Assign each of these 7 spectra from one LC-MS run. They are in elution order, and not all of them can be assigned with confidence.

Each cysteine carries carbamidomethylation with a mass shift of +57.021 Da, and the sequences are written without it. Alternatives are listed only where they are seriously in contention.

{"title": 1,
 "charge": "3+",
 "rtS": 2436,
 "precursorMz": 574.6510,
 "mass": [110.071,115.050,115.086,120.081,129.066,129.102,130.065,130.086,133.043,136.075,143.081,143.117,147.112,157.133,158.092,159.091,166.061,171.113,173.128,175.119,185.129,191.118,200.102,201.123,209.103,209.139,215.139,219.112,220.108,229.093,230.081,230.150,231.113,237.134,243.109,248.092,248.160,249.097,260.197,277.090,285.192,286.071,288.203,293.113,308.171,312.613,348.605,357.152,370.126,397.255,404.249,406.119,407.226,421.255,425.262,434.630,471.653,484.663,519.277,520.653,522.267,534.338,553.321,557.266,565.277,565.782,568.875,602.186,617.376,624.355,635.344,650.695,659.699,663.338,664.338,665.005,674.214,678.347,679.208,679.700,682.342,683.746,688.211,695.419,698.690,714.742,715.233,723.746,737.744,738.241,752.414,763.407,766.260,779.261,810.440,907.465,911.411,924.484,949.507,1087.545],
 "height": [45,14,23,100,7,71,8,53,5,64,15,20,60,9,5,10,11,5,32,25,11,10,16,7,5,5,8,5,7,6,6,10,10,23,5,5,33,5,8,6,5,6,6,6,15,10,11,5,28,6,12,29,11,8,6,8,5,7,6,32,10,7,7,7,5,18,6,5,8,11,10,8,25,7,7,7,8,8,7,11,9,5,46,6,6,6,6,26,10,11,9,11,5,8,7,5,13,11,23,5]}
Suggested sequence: VHAILTYNDANHLIK (confidence 99%)
Interpreted peaks:
m/z 110.071: H immonium
m/z 129.102: y1-H2O
m/z 130.086: y1-NH3
m/z 136.075: Y immonium
m/z 147.112: y1
m/z 209.139: a2
m/z 237.134: b2
m/z 260.197: y2
m/z 308.171: b3
m/z 421.255: b4
m/z 534.338: b5
m/z 617.376: b6-H2O
m/z 695.419: y6
m/z 810.440: y7
m/z 907.465: y8-NH3
m/z 924.484: y8
m/z 1087.545: y9

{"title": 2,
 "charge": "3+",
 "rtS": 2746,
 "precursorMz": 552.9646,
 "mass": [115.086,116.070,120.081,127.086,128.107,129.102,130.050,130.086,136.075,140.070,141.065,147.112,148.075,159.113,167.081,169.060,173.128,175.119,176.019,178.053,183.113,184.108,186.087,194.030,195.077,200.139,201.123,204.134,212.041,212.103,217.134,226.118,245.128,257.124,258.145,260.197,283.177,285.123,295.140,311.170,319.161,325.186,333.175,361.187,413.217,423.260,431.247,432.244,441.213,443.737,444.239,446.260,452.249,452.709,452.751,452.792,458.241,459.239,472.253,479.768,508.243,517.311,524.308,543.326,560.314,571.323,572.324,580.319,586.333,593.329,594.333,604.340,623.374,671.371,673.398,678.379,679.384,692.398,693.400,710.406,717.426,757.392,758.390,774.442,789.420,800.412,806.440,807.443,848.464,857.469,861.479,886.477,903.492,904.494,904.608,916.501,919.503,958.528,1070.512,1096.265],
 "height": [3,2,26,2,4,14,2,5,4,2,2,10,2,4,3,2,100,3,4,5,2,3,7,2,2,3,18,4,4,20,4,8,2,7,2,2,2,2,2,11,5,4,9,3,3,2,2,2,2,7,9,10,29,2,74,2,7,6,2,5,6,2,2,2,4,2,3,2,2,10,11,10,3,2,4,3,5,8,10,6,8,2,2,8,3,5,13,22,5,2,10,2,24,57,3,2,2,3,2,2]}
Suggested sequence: KVTVGADEFSVTYIK (confidence 45%); or KVTVGADEFSVTYLK (confidence 45%)
Mass alone cannot separate the I and L versions.
Interpreted peaks for the first candidate:
m/z 120.081: F immonium
m/z 129.102: y1-H2O
m/z 130.086: y1-NH3
m/z 136.075: Y immonium
m/z 147.112: y1
m/z 260.197: y2
m/z 423.260: y3
m/z 524.308: y4
m/z 623.374: y5
m/z 671.371: b7
m/z 692.398: y6-H2O
m/z 710.406: y6
m/z 800.412: b8
m/z 857.469: y7

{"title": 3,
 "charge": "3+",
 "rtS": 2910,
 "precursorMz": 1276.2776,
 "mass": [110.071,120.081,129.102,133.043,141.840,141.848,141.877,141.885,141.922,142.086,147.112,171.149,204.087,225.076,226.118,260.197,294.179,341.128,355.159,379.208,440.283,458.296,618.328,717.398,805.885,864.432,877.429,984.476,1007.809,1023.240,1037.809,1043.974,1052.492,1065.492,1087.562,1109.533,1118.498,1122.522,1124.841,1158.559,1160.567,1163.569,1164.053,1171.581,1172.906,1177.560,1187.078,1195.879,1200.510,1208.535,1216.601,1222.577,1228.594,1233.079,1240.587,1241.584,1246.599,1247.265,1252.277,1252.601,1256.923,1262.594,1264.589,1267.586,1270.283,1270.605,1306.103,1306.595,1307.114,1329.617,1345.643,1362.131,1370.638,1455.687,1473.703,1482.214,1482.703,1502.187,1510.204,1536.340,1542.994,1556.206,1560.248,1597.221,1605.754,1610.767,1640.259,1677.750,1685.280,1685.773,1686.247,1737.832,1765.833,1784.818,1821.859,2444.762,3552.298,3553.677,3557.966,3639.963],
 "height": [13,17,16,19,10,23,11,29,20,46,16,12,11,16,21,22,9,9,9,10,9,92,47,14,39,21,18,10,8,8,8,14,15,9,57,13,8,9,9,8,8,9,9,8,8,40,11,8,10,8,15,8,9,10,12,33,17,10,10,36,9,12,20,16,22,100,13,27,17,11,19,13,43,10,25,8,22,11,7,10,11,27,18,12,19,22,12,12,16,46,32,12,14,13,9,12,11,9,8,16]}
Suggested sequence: [Acetyl]-PQSPQQRPPLLQQCCNELHQEEPLCVCPTLK (confidence 99%)
Interpreted peaks:
m/z 110.071: H immonium
m/z 129.102: y1-H2O
m/z 133.043: C(cam) immonium
m/z 147.112: y1
m/z 226.118: internal PQ
m/z 260.197: y2
m/z 355.159: b3
m/z 379.208: internal LHQ
m/z 440.283: y4-H2O
m/z 458.296: y4
m/z 618.328: y5
m/z 717.398: y6
m/z 805.885: y13 2+
m/z 864.432: b7
m/z 877.429: y7
m/z 1043.974: b17-NH3 2+
m/z 1052.492: b17 2+
m/z 1087.562: y9
m/z 1177.560: b19 2+
m/z 1216.601: y10
m/z 1233.079: b20-NH3 2+
m/z 1241.584: b20 2+
m/z 1270.283: p-H2O 3+
m/z 1270.605: p-NH3 3+
m/z 1306.103: b21 2+
m/z 1306.595: b21 2+ isotope
m/z 1345.643: y11
m/z 1362.131: b22-NH3 2+
m/z 1370.638: b22 2+
m/z 1455.687: y12-H2O
m/z 1473.703: y12
m/z 1482.214: y24 2+
m/z 1482.703: y24 2+ isotope
m/z 1560.248: y25 2+
m/z 1610.767: y13
m/z 1685.280: b27 2+
m/z 1685.773: b27 2+ isotope

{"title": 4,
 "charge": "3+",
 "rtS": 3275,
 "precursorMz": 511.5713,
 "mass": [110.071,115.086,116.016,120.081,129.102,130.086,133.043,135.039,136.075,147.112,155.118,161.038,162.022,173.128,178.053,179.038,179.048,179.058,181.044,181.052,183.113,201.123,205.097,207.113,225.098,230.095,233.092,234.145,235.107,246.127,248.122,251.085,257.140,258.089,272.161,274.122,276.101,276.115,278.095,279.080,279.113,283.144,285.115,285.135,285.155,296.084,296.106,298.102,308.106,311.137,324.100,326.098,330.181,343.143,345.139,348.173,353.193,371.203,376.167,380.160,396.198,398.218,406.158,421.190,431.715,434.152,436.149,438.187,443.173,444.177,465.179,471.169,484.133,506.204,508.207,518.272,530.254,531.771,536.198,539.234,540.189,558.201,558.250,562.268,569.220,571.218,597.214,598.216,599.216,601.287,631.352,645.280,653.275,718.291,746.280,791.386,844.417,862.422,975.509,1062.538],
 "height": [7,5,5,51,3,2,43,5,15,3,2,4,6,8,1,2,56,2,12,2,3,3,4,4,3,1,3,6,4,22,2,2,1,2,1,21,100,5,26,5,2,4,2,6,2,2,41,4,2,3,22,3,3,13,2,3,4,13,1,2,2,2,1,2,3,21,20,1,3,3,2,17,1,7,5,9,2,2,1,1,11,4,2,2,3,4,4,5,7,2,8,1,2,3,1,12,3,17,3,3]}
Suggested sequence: CYFSIACLFHSK (confidence 99%)
Interpreted peaks:
m/z 110.071: H immonium
m/z 120.081: F immonium
m/z 129.102: y1-H2O
m/z 130.086: y1-NH3
m/z 133.043: a1
m/z 136.075: Y immonium
m/z 147.112: y1
m/z 234.145: y2
m/z 272.161: internal SIA
m/z 296.106: a2
m/z 324.100: b2
m/z 353.193: y3-H2O
m/z 371.203: y3
m/z 396.198: y6 2+
m/z 398.218: internal LFH
m/z 421.190: internal CLF
m/z 431.715: y7 2+
m/z 443.173: a3
m/z 471.169: b3
m/z 518.272: y4
m/z 531.771: y9 2+
m/z 540.189: b4-H2O
m/z 558.201: b4
m/z 558.250: internal CLFH
m/z 631.352: y5
m/z 653.275: b5-H2O
m/z 791.386: y6
m/z 844.417: y7-H2O
m/z 862.422: y7
m/z 975.509: y8
m/z 1062.538: y9

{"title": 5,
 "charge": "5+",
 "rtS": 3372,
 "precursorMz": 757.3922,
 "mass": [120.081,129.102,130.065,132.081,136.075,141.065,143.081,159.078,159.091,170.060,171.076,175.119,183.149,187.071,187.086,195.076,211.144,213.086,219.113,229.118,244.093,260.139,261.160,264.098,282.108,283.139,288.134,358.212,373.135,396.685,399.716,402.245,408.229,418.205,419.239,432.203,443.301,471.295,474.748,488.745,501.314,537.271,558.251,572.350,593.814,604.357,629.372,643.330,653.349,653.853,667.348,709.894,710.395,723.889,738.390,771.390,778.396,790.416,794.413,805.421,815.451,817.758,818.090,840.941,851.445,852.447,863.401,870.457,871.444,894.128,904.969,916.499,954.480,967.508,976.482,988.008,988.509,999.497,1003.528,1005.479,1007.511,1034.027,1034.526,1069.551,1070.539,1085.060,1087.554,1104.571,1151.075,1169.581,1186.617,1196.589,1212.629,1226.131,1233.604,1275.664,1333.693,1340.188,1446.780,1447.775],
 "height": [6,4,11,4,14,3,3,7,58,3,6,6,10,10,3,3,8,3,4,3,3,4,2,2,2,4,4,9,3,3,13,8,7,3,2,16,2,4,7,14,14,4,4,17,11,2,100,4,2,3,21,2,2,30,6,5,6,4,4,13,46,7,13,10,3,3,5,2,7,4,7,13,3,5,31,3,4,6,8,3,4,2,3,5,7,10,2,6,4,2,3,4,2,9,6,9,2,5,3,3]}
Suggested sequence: GEGEGKPHAIPIFLYAQGFRPNAVETSTWGAVNLR (confidence 99%)
Interpreted peaks:
m/z 120.081: F immonium
m/z 136.075: Y immonium
m/z 159.078: a2
m/z 159.091: W immonium
m/z 175.119: y1
m/z 183.149: internal IP-CO
m/z 187.071: b2
m/z 211.144: internal IP
m/z 229.118: internal VE
m/z 244.093: b3
m/z 260.139: internal TW-CO
m/z 261.160: internal IF
m/z 283.139: internal PNA
m/z 288.134: internal TW
m/z 358.212: internal PIF
m/z 373.135: b4
m/z 396.685: b8 2+
m/z 399.716: y7-NH3 2+
m/z 402.245: y3
m/z 408.229: y7 2+
m/z 419.239: internal PHAI
m/z 432.203: b9 2+
m/z 471.295: internal IPIF
m/z 488.745: b10 2+
m/z 501.314: y4
m/z 537.271: b11 2+
m/z 558.251: b6
m/z 572.350: y5
m/z 593.814: b12 2+
m/z 629.372: y6
m/z 667.348: b13 2+
m/z 723.889: b14 2+
m/z 805.421: b15 2+
m/z 815.451: y7
m/z 817.758: b23 3+
m/z 818.090: b23 3+ isotope
m/z 840.941: b16 2+
m/z 863.401: b9
m/z 904.969: b17 2+
m/z 916.499: y8
m/z 976.482: b10
m/z 988.008: y18 2+
m/z 988.509: y18 2+ isotope
m/z 1003.528: y9
m/z 1085.060: b20 2+
m/z 1087.554: y20 2+
m/z 1104.571: y10
m/z 1186.617: b12
m/z 1226.131: b23 2+
m/z 1275.664: b24 2+
m/z 1333.693: b13
m/z 1340.188: b25 2+
m/z 1446.780: b14
m/z 1447.775: b14 isotope

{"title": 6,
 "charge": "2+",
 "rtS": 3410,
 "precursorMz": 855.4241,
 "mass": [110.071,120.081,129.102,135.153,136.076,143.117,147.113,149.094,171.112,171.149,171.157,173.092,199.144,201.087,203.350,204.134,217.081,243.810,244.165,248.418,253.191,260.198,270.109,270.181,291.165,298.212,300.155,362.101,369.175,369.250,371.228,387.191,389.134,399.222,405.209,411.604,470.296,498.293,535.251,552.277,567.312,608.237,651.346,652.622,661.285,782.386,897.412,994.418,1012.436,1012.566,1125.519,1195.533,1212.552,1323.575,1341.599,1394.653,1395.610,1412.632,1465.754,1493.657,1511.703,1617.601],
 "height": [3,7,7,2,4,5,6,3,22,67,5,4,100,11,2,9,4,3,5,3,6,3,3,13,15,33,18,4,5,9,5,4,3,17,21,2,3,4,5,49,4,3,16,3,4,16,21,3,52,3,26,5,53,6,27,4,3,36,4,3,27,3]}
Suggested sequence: VVVAESLDDMVFNSGK (confidence 99%)
Interpreted peaks:
m/z 120.081: F immonium
m/z 129.102: y1-H2O
m/z 143.117: internal VA-CO
m/z 147.113: y1
m/z 171.112: internal VA
m/z 171.149: a2
m/z 173.092: internal AE-CO
m/z 199.144: b2
m/z 201.087: internal AE
m/z 204.134: y2
m/z 217.081: internal ES
m/z 270.181: internal VVA
m/z 291.165: y3
m/z 298.212: b3
m/z 300.155: internal VAE
m/z 362.101: internal DDM
m/z 369.250: b4
m/z 399.222: internal VVAE
m/z 405.209: y4
m/z 470.296: a5
m/z 498.293: b5
m/z 535.251: y5-NH3
m/z 552.277: y5
m/z 567.312: b6-H2O
m/z 651.346: y6
m/z 782.386: y7
m/z 897.412: y8
m/z 1012.436: y9
m/z 1125.519: y10
m/z 1195.533: y11-NH3
m/z 1212.552: y11
m/z 1323.575: y12-H2O
m/z 1341.599: y12
m/z 1395.610: y13-NH3
m/z 1412.632: y13
m/z 1511.703: y14

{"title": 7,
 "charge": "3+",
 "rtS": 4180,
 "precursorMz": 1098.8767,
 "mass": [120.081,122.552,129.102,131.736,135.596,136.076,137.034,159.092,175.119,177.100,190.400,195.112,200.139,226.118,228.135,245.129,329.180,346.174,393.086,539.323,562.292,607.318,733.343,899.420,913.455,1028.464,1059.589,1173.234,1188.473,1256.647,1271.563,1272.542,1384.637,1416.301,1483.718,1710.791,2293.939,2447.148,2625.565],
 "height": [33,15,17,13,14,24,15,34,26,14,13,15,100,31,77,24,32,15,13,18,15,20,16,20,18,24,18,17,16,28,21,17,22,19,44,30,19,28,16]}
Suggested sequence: NITPFVTLFHWDLPQTLQDEYEGFLDR (confidence 90%)
Interpreted peaks:
m/z 120.081: F immonium
m/z 136.076: Y immonium
m/z 159.092: W immonium
m/z 175.119: y1
m/z 200.139: a2
m/z 226.118: internal PQ
m/z 228.135: b2
m/z 245.129: internal PF
m/z 329.180: b3
m/z 346.174: internal TPF
m/z 607.318: y5
m/z 899.420: y7
m/z 1028.464: y8
m/z 1271.563: y10
m/z 1384.637: y11
m/z 1483.718: y24 2+
m/z 1710.791: y14

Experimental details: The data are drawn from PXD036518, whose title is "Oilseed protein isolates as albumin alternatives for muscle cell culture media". Experimental condition: organism: Brassica napus; material: rapeseed protein isolate; extract: alkaline extraction, acid precipitation, soluble at pH 7.2, ultrafiltration 3 kDa. Digestion was done with trypsin. Acquisition details: instrument Orbitrap Exploris 480, fragmentation HCD.